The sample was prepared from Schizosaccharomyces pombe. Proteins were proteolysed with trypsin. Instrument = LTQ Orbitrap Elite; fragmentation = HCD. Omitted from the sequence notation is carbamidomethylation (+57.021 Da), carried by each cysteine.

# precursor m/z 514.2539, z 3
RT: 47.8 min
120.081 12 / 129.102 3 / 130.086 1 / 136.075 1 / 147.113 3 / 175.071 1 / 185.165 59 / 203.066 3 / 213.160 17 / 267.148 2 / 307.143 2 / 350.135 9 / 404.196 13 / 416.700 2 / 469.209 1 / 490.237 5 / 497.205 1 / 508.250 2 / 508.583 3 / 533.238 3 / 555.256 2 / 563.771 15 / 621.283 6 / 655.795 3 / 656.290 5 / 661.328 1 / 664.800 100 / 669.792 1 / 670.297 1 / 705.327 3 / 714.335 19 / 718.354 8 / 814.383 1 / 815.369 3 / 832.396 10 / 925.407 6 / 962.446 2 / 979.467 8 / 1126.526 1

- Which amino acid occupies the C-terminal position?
  K, lysine.

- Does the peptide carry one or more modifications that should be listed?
  No modification to report.

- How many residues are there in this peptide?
  It contains 13 residues.

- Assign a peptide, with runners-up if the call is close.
  LVSDFFNGKEPCK
Confidence: 99%
Runners-up: -

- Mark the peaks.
  m/z 120.08: imm. F
m/z 129.10: y1-H2O
m/z 130.09: y1-NH3
m/z 147.11: y1
m/z 175.07: internal SD-CO
m/z 185.17: a2
m/z 203.07: internal SD
m/z 213.16: b2
m/z 307.14: y2
m/z 350.14: internal SDF
m/z 404.20: y3
m/z 416.70: y7^2+
m/z 490.24: y8^2+
m/z 497.21: internal SDFF
m/z 508.25: precursor-H2O^3+
m/z 508.58: precursor-NH3^3+
m/z 533.24: y4
m/z 555.26: y9-NH3^2+
m/z 563.77: y9^2+
m/z 621.28: y10^2+
m/z 655.80: y11-H2O^2+
m/z 656.29: y11-NH3^2+
m/z 661.33: y5
m/z 664.80: y11^2+
m/z 705.33: y12-H2O^2+
m/z 714.34: y12^2+
m/z 718.35: y6
m/z 814.38: y7-H2O
m/z 815.37: y7-NH3
m/z 832.40: y7
m/z 962.45: y8-NH3
m/z 979.47: y8
m/z 1126.53: y9

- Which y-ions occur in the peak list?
  y1, y2, y3, y4, y5, y6, y7, y8, y9, y10, y11 and y12.

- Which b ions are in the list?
  b2.